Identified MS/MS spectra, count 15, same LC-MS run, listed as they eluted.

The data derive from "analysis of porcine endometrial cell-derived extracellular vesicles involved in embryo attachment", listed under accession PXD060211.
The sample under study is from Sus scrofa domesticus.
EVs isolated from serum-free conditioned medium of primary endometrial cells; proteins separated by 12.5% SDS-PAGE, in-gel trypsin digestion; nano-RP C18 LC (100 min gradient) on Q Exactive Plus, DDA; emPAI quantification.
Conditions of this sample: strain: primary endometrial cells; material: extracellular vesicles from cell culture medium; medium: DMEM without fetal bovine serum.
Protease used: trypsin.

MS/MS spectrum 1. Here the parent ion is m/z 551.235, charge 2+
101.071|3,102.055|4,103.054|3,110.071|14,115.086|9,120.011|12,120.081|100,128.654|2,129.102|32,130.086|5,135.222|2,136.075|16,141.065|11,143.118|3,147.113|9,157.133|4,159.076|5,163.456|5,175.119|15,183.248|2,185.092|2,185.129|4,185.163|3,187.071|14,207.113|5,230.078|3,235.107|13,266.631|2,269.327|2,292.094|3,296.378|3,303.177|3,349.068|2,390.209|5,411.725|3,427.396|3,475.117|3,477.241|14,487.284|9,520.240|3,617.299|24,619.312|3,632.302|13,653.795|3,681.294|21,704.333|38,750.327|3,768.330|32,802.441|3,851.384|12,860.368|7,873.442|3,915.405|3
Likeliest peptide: ADFSGM[Oxidation]SSQR
Match confidence: almost certain, 99%
Explained peaks: 101.071 (Imm-Q); 120.081 (Imm-F); 159.076 (a2); 175.119 (y1); 187.071 (b2); 207.113 (int. FS-CO); 235.107 (int. FS); 292.094 (int. SGM[Oxidation]); 303.177 (y2); 390.209 (y3); 477.241 (y4); 617.299 (y6-CH4SO); 681.294 (y6); 704.333 (y7-CH4SO); 768.330 (y7); 915.405 (y8)

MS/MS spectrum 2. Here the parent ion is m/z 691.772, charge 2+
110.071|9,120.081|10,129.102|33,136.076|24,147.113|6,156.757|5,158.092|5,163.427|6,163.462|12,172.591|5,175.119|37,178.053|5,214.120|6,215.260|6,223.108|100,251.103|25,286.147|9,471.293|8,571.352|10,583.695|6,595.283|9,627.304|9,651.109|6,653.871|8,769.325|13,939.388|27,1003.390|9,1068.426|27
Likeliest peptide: SYESM[+15.9949]C[+71.0371]EYQR
Match confidence: highly likely, 90%
Explained peaks: 136.076 (Imm-Y); 158.092 (y1-NH3); 175.119 (y1); 223.108 (a2); 251.103 (b2); 286.147 (y2-NH3); 595.283 (y4); 769.325 (y5); 1003.390 (y7)

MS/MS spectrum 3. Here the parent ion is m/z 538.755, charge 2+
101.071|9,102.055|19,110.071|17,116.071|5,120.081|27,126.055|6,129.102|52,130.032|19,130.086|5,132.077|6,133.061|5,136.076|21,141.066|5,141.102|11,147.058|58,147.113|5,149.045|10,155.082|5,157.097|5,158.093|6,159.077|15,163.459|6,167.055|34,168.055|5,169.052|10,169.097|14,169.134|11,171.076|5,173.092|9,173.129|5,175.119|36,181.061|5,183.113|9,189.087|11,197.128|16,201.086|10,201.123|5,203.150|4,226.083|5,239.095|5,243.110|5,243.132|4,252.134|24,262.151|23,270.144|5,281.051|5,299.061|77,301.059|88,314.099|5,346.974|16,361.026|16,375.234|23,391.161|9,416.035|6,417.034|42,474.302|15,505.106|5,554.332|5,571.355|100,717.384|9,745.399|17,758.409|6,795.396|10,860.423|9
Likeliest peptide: ESDC[+71.0371]PVLSR
Match confidence: highly likely, 90%
Explained peaks: 102.055 (a1); 158.093 (y1-NH3); 175.119 (y1); 189.087 (a2); 262.151 (y2); 314.099 (b3-H2O); 375.234 (y3); 474.302 (y4); 554.332 (y5-NH3); 571.355 (y5); 745.399 (y6); 860.423 (y7)

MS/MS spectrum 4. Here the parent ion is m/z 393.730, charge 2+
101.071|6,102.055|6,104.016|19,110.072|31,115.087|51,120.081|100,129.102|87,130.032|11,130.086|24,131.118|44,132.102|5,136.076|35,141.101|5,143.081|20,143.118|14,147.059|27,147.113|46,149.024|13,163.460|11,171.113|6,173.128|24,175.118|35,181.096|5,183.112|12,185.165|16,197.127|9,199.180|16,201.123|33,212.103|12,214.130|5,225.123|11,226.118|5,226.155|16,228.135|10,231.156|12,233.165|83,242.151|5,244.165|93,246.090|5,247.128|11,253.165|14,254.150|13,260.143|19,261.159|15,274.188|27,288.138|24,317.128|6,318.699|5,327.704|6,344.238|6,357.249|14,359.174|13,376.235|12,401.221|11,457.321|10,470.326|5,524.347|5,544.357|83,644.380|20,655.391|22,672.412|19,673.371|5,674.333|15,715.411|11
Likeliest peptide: AAC[+71.0371]LLPK
Match confidence: highly likely, 90%
Explained peaks: 115.087 (a2); 129.102 (y1-H2O); 130.086 (y1-NH3); 143.081 (b2); 147.113 (y1); 226.155 (y2-H2O); 244.165 (y2); 317.128 (b3); 357.249 (y3); 359.174 (int. AC[+71.0371]L); 401.221 (int. C[+71.0371]LL); 470.326 (y4); 644.380 (y5); 715.411 (y6)

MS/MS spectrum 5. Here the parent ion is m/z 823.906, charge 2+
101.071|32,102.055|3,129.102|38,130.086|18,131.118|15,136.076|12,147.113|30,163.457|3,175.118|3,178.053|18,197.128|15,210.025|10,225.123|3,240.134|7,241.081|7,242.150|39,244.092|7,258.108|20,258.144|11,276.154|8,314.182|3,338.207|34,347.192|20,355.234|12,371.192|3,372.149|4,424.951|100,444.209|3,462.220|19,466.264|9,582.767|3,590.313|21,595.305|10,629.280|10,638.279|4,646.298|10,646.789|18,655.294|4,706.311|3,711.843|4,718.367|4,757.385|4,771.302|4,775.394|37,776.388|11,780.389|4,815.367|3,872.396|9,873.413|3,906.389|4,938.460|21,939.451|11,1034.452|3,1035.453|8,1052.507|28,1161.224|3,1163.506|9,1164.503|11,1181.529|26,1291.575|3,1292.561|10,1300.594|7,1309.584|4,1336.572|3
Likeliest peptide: [Gln->pyro-Glu]-QILQENYGQKDAEK
Match confidence: almost certain, 99%
Explained peaks: 101.071 (Imm-Q); 102.055 (Imm-E); 129.102 (y1-H2O); 130.086 (y1-NH3); 136.076 (Imm-Y); 147.113 (y1); 197.128 (a2); 225.123 (b2); 242.150 (int. LQ); 244.092 (int. EN); 258.108 (int. QE); 258.144 (y2-H2O); 276.154 (y2); 314.182 (int. GQK); 338.207 (b3); 347.192 (y3); 355.234 (int. ILQ); 371.192 (int. LQE); 372.149 (int. QEN); 444.209 (y4-H2O); 462.220 (y4); 466.264 (b4); 582.767 (y10-NH3 2+); 590.313 (y5); 595.305 (b5); 646.298 (y11-H2O 2+); 646.789 (y11-NH3 2+); 655.294 (y11 2+); 711.843 (y12 2+); 718.367 (y6); 757.385 (y7-H2O); 775.394 (y7); 938.460 (y8); 1052.507 (y9); 1164.503 (y10-NH3); 1181.529 (y10); 1291.575 (y11-H2O); 1292.561 (y11-NH3); 1300.594 (b11); 1309.584 (y11)

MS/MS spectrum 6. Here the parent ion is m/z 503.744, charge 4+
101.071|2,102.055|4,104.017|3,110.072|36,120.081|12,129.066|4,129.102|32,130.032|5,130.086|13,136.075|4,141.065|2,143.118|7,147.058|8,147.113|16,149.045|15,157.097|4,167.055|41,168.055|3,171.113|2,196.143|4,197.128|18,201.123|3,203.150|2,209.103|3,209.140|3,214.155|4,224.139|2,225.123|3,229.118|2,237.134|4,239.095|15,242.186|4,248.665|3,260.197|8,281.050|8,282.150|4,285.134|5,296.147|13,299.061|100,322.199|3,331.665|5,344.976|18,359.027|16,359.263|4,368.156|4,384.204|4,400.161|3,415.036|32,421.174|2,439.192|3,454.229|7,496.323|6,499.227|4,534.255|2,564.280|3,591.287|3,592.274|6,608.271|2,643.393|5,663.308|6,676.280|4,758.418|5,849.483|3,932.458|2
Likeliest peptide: QLTEHAVEGDC[+71.0371]DFHVLK
Match confidence: highly likely, 90%
Explained peaks: 101.071 (a1); 102.055 (Imm-E); 110.072 (Imm-H); 120.081 (Imm-F); 129.102 (y1-H2O); 130.086 (y1-NH3); 147.113 (y1); 214.155 (a2); 224.139 (b2-H2O); 225.123 (b2-NH3); 242.186 (y2-H2O); 248.665 (y4 2+); 260.197 (y2); 296.147 (b5-H2O 2+); 322.199 (y5 2+); 331.665 (b6-H2O 2+); 359.263 (y3); 368.156 (int. TEH); 384.204 (int. FHV); 400.161 (int. DFH); 439.192 (int. TEHA); 454.229 (b4-H2O); 496.323 (y4); 499.227 (int. DFHV); 591.287 (b5-H2O); 592.274 (b5-NH3); 608.271 (y10-H2O 2+); 643.393 (y5); 663.308 (b6-NH3); 676.280 (b12-H2O 2+); 758.418 (y6); 932.458 (y7)

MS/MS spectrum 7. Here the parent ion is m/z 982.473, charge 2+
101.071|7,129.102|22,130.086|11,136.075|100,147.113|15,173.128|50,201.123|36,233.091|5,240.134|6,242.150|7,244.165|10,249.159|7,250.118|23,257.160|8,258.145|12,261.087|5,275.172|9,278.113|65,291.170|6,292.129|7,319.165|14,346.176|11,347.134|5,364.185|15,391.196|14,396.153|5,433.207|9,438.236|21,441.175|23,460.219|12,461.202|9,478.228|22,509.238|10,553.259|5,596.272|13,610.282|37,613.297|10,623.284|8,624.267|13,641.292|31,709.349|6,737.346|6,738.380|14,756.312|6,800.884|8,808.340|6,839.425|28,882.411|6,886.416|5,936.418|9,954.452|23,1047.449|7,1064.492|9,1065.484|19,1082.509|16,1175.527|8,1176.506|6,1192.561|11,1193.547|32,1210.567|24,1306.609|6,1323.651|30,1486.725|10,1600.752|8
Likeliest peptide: SLYNYIQQDTKGDYQK
Match confidence: almost certain, 99%
From protein: Annexin A2 (ANXA2, P19620); Position in protein: 314-329; Taxon: Sus scrofa
Explained peaks: 101.071 (Imm-Q); 129.102 (y1-H2O); 130.086 (y1-NH3); 136.075 (Imm-Y); 147.113 (y1); 173.128 (a2); 201.123 (b2); 242.150 (int. IQ); 250.118 (int. YN-CO); 257.160 (y2-H2O); 258.145 (y2-NH3); 275.172 (y2); 278.113 (int. YN); 292.129 (int. YQ); 346.176 (b3-H2O); 364.185 (b3); 391.196 (int. LYN); 438.236 (y3); 441.175 (int. YNY); 460.219 (b4-H2O); 461.202 (b4-NH3); 478.228 (b4); 553.259 (y4); 610.282 (y5); 613.297 (a5); 623.284 (b5-H2O); 624.267 (b5-NH3); 641.292 (b5); 737.346 (b6-NH3); 738.380 (y6); 800.884 (y13 2+); 839.425 (y7); 882.411 (y14 2+); 954.452 (y8); 1064.492 (y9-H2O); 1065.484 (y9-NH3); 1082.509 (y9); 1192.561 (y10-H2O); 1193.547 (y10-NH3); 1210.567 (y10); 1323.651 (y11); 1486.725 (y12); 1600.752 (y13)

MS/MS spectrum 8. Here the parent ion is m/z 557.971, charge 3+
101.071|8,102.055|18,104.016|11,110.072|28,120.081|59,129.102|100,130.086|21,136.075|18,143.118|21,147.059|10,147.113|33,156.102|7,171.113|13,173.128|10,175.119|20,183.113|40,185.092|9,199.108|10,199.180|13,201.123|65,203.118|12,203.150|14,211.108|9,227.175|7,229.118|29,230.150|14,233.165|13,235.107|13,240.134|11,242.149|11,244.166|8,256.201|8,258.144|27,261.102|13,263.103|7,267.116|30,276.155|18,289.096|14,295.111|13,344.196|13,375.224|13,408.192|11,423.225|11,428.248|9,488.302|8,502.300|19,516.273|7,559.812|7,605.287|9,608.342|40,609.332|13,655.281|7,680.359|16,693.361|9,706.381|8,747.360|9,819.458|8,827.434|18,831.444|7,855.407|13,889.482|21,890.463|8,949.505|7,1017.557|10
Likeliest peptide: EVIDPTKC[+71.0371]NLLVEK
Match confidence: highly likely, 90%
Explained peaks: 102.055 (a1); 129.102 (y1-H2O); 130.086 (y1-NH3); 147.113 (y1); 201.123 (a2); 211.108 (b2-H2O); 229.118 (b2); 258.144 (y2-H2O); 276.155 (y2); 375.224 (y3); 488.302 (y4); 559.812 (y9 2+); 608.342 (y10 2+); 889.482 (y7)

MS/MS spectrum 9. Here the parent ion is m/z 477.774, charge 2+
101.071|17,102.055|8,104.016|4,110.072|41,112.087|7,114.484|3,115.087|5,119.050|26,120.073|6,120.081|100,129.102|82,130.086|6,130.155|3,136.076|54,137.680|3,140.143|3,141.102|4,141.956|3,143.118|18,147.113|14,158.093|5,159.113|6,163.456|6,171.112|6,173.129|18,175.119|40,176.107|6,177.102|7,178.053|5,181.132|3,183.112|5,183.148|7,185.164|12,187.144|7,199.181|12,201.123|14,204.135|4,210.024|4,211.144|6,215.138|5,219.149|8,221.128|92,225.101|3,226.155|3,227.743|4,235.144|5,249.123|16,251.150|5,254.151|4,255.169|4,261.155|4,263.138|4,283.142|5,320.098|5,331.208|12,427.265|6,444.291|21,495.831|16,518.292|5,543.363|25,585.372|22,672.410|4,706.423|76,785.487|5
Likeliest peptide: TFYVLGVR
Match confidence: almost certain, 99%
From protein: Dipeptidase (DPEP2, I3LFR7); Position in protein: 229-236; Taxon: Sus scrofa
Explained peaks: 112.087 (Imm-R-NH3); 120.081 (Imm-F); 136.076 (Imm-Y); 143.118 (int. LG-CO); 158.093 (y1-NH3); 171.112 (int. LG); 175.119 (y1); 221.128 (a2); 235.144 (int. YV-CO); 249.123 (b2); 263.138 (int. YV); 331.208 (y3); 427.265 (y4-NH3); 444.291 (y4); 543.363 (y5); 706.423 (y6)

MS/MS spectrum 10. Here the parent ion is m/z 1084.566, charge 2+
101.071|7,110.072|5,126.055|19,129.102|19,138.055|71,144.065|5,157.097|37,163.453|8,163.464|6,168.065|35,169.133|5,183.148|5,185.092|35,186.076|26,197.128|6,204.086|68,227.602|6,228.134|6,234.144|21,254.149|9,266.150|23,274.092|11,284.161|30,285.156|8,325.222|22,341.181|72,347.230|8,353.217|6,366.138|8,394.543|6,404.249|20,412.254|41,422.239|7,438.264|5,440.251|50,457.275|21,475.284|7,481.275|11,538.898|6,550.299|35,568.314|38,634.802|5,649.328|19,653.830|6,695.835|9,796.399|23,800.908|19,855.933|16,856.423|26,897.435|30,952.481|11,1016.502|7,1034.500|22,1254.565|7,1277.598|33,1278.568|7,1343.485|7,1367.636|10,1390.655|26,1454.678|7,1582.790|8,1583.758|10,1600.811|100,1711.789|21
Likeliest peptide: SPVGVQPILNEHTFC[+71.0371]AGLSK
Match confidence: highly likely, 90%
Explained peaks: 101.071 (Imm-Q); 110.072 (Imm-H); 129.102 (y1-H2O); 157.097 (a2); 169.133 (int. PV-CO); 185.092 (b2); 197.128 (int. PV); 228.134 (int. VQ); 234.144 (y2); 254.149 (int. PVG); 266.150 (b3-H2O); 284.161 (b3); 285.156 (int. GVQ); 341.181 (b4); 347.230 (y3); 353.217 (int. PVGV); 404.249 (y4); 412.254 (a5); 422.239 (b5-H2O); 440.251 (b5); 457.275 (y5-H2O); 475.284 (y5); 481.275 (int. PVGVQ); 550.299 (b6-H2O); 568.314 (b6); 649.328 (y6); 695.835 (y12 2+); 796.399 (y7); 800.908 (y14 2+); 855.933 (y15-H2O 2+); 856.423 (y15-NH3 2+); 897.435 (y8); 1016.502 (y9-H2O); 1034.500 (y9); 1277.598 (y11); 1390.655 (y12); 1582.790 (y14-H2O); 1583.758 (y14-NH3); 1600.811 (y14)

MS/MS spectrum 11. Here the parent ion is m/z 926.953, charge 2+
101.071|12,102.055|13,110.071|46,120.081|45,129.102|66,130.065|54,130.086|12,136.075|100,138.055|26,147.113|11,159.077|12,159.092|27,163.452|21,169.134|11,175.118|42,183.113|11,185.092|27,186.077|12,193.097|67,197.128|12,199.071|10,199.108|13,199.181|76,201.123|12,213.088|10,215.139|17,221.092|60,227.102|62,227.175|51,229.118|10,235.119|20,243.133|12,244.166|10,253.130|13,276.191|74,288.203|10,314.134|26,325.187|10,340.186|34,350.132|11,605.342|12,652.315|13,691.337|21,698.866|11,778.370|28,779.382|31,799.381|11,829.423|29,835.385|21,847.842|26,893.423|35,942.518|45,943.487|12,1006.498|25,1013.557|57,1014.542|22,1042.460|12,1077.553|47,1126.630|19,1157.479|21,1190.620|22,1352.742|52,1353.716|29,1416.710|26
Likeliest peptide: GYESPEIALNC[+71.0371]GIM[+15.9949]LR
Match confidence: highly likely, 90%
From protein: Calcium binding protein 39 (CAB39, A0A4X1TIX1); Position in protein: 179-194; Taxon: Sus scrofa
Explained peaks: 102.055 (Imm-E); 136.075 (Imm-Y); 175.118 (y1); 193.097 (a2); 221.092 (b2); 288.203 (y2); 314.134 (int. ESP); 340.186 (int. PEI); 350.132 (b3); 605.342 (y5); 779.382 (y6); 829.423 (y7-CH4SO); 893.423 (y7); 1006.498 (y8); 1077.553 (y9); 1126.630 (y10-CH4SO); 1190.620 (y10); 1416.710 (y12)

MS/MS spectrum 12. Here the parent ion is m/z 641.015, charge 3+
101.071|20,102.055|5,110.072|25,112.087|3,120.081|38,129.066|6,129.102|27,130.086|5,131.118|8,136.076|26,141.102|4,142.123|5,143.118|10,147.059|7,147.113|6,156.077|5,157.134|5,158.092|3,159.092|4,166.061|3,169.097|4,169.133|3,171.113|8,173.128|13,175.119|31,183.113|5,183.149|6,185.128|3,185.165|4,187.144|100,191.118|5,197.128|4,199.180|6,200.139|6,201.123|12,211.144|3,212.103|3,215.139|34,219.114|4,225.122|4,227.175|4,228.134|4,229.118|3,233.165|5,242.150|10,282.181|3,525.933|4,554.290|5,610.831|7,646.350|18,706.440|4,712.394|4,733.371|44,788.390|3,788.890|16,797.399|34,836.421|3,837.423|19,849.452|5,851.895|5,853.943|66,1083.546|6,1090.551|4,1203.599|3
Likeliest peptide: TILQC[+71.0371]ALNRPAFFAER
Match confidence: highly likely, 90%
From protein: Annexin (ANXA7, A0A8D1H0T0); Position in protein: 487-502; Taxon: Sus scrofa
Explained peaks: 101.071 (Imm-Q); 102.055 (Imm-E); 112.087 (Imm-R-NH3); 120.081 (Imm-F); 141.102 (int. PA-CO); 157.134 (int. AL-CO); 158.092 (y1-NH3); 169.097 (int. PA); 175.119 (y1); 185.128 (int. AL); 187.144 (a2); 191.118 (int. AF-CO); 197.128 (b2-H2O); 199.180 (int. IL-CO); 200.139 (int. LN-CO); 215.139 (b2); 219.114 (int. AF); 227.175 (int. IL); 228.134 (int. LN); 242.150 (int. LQ); 554.290 (y9 2+); 610.831 (y10 2+); 646.350 (y11 2+); 733.371 (y12 2+); 788.390 (y13-H2O 2+); 788.890 (y13-NH3 2+); 797.399 (y13 2+); 837.423 (y7); 853.943 (y14 2+); 1090.551 (y9-NH3)

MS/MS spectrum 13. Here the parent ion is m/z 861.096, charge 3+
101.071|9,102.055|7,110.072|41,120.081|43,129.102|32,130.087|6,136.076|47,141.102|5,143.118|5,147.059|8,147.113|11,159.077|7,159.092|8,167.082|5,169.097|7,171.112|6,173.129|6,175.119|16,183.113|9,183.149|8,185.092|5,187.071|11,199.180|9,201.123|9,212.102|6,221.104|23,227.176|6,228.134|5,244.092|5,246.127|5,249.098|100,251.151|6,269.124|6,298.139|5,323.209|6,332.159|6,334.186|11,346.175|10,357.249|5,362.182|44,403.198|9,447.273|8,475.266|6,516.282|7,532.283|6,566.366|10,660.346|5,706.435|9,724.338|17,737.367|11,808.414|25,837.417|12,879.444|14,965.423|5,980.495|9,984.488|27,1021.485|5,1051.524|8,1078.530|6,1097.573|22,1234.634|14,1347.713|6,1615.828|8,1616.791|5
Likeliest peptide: QHIINDMNPGNLHLFINAYNSR
Match confidence: highly likely, 90%
From protein: N-myc downstream regulated 1 (NDRG1, A0A0B8RSJ1); Position in protein: 213-234; Taxon: Sus scrofa
Explained peaks: 101.071 (a1); 110.072 (Imm-H); 120.081 (Imm-F); 136.076 (Imm-Y); 175.119 (y1); 199.180 (int. II-CO); 212.102 (int. NP); 227.176 (int. II); 228.134 (int. IN); 249.098 (b2-NH3); 251.151 (int. HI); 269.124 (int. NPG); 362.182 (b3-NH3); 475.266 (b4-NH3); 724.338 (y6); 808.414 (y14 2+); 837.417 (y7); 984.488 (y8); 1097.573 (y9); 1234.634 (y10); 1347.713 (y11); 1615.828 (y14)

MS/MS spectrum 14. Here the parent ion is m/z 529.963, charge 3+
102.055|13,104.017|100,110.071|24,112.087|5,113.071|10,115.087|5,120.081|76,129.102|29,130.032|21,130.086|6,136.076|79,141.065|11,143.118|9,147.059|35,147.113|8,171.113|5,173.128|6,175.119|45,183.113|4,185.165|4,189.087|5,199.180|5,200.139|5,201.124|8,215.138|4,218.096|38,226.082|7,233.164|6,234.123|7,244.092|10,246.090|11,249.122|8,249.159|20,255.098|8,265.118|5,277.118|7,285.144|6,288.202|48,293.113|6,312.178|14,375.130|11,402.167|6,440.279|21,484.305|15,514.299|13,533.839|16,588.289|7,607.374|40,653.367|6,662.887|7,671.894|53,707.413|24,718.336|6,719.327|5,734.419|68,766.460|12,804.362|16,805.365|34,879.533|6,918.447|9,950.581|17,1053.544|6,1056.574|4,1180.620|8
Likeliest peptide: C[+71.0371]AEFVALLRPELR
Match confidence: highly likely, 90%
Explained peaks: 102.055 (Imm-E); 112.087 (Imm-R-NH3); 120.081 (Imm-F); 143.118 (int. VA-CO); 147.059 (a1); 171.113 (int. VA); 175.119 (y1); 218.096 (a2); 246.090 (b2); 249.122 (int. EF-CO); 277.118 (int. EF); 288.202 (y2); 375.130 (b3); 484.305 (y8 2+); 514.299 (y4); 533.839 (y9 2+); 607.374 (y10 2+); 653.367 (y5-NH3); 662.887 (y11-H2O 2+); 671.894 (y11 2+); 707.413 (y12 2+); 766.460 (y6-NH3); 879.533 (y7-NH3); 950.581 (y8-NH3)

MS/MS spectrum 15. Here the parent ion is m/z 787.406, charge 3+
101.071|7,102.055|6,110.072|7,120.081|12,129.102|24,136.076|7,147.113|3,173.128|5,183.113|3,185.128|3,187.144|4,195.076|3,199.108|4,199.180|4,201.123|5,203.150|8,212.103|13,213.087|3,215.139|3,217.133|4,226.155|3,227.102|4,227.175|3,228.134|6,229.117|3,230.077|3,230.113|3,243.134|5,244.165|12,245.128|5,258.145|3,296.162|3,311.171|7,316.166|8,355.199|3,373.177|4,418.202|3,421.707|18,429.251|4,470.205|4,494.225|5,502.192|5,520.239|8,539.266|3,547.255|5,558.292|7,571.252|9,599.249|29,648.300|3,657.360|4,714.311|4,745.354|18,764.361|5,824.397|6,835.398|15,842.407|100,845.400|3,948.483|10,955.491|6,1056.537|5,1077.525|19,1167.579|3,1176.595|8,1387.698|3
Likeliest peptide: KEDFPFALEVQTLPPTC[+71.0371]EPK
Match confidence: highly likely, 90%
Explained peaks: 101.071 (Imm-Q); 102.055 (Imm-E); 120.081 (Imm-F); 129.102 (y1-H2O); 147.113 (y1); 185.128 (int. AL); 187.144 (int. TL-CO); 199.108 (int. PT); 201.123 (int. EV-CO); 212.103 (int. QT-H2O); 215.139 (int. TL); 217.133 (int. FP-CO); 226.155 (y2-H2O); 227.102 (int. EP); 228.134 (int. VQ); 229.117 (int. EV); 230.113 (int. QT); 243.134 (int. LE); 244.165 (y2); 245.128 (int. FP); 258.145 (b2); 296.162 (int. PPT); 316.166 (int. PFA); 355.199 (y3-H2O); 418.202 (b7 2+); 421.707 (y7 2+); 429.251 (int. PFAL); 470.205 (int. PPTC[+71.0371]); 502.192 (int. PTC[+71.0371]E); 520.239 (b4); 539.266 (b9 2+); 547.255 (y4); 558.292 (int. PFALE); 599.249 (int. PPTC[+71.0371]E); 648.300 (y5); 657.360 (int. PFALEV); 745.354 (y6); 764.361 (b6); 824.397 (y7-H2O); 835.398 (b7); 842.407 (y7); 948.483 (b8); 955.491 (y8); 1056.537 (y9); 1077.525 (b9); 1167.579 (y10-NH3); 1176.595 (b10); 1387.698 (b12-H2O)